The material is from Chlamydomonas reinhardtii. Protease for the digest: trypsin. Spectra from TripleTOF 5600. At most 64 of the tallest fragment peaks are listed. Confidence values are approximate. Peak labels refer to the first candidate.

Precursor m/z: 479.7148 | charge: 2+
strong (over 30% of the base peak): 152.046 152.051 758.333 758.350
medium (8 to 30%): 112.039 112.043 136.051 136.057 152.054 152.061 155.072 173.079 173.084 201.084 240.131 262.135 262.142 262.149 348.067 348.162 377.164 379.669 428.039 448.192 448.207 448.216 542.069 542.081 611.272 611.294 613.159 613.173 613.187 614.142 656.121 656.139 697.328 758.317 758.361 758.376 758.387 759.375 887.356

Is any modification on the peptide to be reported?
No, there is none to report.

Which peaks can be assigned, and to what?
m/z 201.084: b2
m/z 262.142: y2
m/z 348.162: b3
m/z 377.164: y3
m/z 379.669: y6(2+)
m/z 448.207: y4
m/z 611.272: y5
m/z 758.333: y6

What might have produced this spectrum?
{"AEFYADDK": "98%"}

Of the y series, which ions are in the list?
y2, y3, y4, y5 and y6.